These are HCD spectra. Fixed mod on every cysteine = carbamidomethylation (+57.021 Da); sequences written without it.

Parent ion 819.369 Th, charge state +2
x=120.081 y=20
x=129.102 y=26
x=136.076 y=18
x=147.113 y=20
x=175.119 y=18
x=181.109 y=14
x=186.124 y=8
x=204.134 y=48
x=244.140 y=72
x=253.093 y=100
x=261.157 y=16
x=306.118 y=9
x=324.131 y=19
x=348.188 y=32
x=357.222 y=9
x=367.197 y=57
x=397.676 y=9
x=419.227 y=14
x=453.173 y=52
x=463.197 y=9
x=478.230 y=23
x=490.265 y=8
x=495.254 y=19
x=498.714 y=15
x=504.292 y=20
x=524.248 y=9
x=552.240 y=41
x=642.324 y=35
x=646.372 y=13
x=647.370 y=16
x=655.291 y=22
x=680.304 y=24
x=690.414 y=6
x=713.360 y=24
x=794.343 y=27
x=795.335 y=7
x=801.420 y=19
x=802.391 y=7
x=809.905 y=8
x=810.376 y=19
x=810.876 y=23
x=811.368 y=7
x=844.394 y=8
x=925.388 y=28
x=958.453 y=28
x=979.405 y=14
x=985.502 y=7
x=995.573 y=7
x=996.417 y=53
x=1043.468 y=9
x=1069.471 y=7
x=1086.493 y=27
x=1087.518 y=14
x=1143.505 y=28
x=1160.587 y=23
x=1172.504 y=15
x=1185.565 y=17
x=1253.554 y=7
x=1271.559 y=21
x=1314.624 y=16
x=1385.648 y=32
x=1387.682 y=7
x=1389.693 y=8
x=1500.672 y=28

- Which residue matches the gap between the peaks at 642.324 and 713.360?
  A difference of 71.036 is observed; it matches alanine (A), residue mass 71.037.

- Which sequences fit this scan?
  HDAEVQNMAFQYGK [99%]

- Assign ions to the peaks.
  147.113  y(1)
204.134  y(2)
367.197  y(3)
495.254  y(4)
642.324  y(5)
713.360  y(6)
844.394  y(7)
958.453  y(8)
1086.493  y(9)
1185.565  y(10)
1314.624  y(11)
1385.648  y(12)
1500.672  y(13)
253.093  b(2)
324.131  b(3)
453.173  b(4)
552.240  b(5)
680.304  b(6)
794.343  b(7)
397.676  b(7)++
925.388  b(8)
463.197  b(8)++
996.417  b(9)
498.714  b(9)++
1143.505  b(10)
1271.559  b(11)
129.102  y(1)-H2O
186.124  y(2)-H2O
478.230  y(4)-NH3
1069.471  y(9)-NH3
306.118  b(3)-H2O
979.405  b(9)-NH3
1253.554  b(11)-H2O
524.248  a(5)
810.376  parent-H2O++
120.081  immonium F
136.076  immonium Y
810.876  parent-H2O++ isotope

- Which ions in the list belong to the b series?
  b2, b3, b4, b5, b6, b7, b8, b9, b10 and b11.